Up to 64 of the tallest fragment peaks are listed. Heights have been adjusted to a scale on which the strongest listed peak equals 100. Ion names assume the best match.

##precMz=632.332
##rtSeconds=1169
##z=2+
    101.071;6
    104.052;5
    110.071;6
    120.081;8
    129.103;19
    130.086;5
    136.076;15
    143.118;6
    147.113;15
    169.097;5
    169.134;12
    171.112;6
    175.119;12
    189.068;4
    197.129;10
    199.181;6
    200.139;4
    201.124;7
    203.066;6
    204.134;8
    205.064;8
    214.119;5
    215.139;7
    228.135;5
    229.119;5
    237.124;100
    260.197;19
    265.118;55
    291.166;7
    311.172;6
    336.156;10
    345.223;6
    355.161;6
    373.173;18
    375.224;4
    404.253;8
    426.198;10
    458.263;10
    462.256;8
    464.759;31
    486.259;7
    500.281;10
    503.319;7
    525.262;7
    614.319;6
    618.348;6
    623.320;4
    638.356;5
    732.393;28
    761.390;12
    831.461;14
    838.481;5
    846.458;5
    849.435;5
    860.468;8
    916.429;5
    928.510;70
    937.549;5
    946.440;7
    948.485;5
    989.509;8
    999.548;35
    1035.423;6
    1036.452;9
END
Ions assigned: y1 +K 147.11, y2 +G 204.13, y3 +S 291.17, y4 +L 404.25, y5 +V 503.32, y6 +D 618.35, y7 +N 732.39, y8 +V 831.46, y9 +P 928.51, y9++ 464.76, y10 +A 999.55, y10++ 500.28, b2 +TY 265.12, b3 +A 336.16, y1-H2O 129.10, y1-NH3 130.09, a2 237.12, int. AP 169.10, int. PV-CO 169.13, int. PV 197.13, int. LS 201.12, int. VN 214.12, int. PVN 311.17, int. PVND 426.20, int. PVNDVL 638.36, Imm-Y 136.08
Sequence: TYAPVNDVLSGK, 99%
Mods: none
Bond coverage: 10 of 11
From protein: Asparagine--tRNA ligase (asnS, Q9KSF9)
Protein's organism: Vibrio cholerae
Precursor neutral mass: 1262.649 Da
Order taken from the database: T1-Y2

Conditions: Sample from Vibrio cholerae O1 biovar El Tor str. N16961. Sample conditions: strain: N16961; material: membrane fraction; fraction: gel band 10. Protein cleavage by trypsin. The mass spectrometer was Orbitrap Fusion Lumos.